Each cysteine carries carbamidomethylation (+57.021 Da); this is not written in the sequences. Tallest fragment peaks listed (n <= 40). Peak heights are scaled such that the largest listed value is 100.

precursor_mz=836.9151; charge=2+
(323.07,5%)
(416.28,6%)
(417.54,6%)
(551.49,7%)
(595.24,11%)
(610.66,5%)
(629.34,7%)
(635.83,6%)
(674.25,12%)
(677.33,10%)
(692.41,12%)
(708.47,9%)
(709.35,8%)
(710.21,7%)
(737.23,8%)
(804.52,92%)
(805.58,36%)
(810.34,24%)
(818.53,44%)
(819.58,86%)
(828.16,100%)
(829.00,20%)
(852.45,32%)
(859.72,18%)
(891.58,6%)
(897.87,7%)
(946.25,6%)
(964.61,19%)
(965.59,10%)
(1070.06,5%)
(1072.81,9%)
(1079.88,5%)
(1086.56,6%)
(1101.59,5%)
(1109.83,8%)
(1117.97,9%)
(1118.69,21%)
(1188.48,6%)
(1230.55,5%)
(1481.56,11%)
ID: QQDLSHCPPPPQLR
Certainty: very strong
Modified residues: only the fixed ones
Formula: C71H113N23O22S
Calculated mass: 1671.8151 Da
Precursor error: +0.3 ppm
Cleavages seen: 5 of 13
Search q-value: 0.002
Protein match: Transcription factor SPT20 homolog (SUPT20H, Q8NEM7)
Position in protein: 249-262
Taxon: Homo sapiens
Neutral mass: 1671.816 Da
Residues whose order the peaks leave open: Q1-L4, Q12-R14
Peak annotations:
(323.07,5%) none
(416.28,6%) y3
(417.54,6%) none
(551.49,7%) y9++
(595.24,11%) y10++
(610.66,5%) none
(629.34,7%) b11++
(635.83,6%) none
(674.25,12%) none
(677.33,10%) none
(692.41,12%) b6-NH3
(708.47,9%) none
(709.35,8%) none
(710.21,7%) none
(737.23,8%) none
(804.52,92%) y7
(805.58,36%) y7 isotope
(810.34,24%) none
(818.53,44%) none
(819.58,86%) none
(828.16,100%) precursor-H2O++
(829.00,20%) none
(852.45,32%) b7-NH3
(859.72,18%) none
(891.58,6%) none
(897.87,7%) none
(946.25,6%) none
(964.61,19%) y8
(965.59,10%) y8 isotope
(1070.06,5%) none
(1072.81,9%) none
(1079.88,5%) none
(1086.56,6%) none
(1101.59,5%) y9
(1109.83,8%) none
(1117.97,9%) none
(1118.69,21%) none
(1188.48,6%) y10
(1230.55,5%) none
(1481.56,11%) b13-NH3

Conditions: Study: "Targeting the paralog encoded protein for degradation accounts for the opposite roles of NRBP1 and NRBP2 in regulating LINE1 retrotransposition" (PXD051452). The specimen is from Homo sapiens. Sample conditions: strain: MCF-7; material: cells; extract: immunoprecipitate, in-gel trypsin digest. Proteolysis was carried out with trypsin. Fragment masses are of low resolution, good to about 0.5 m/z.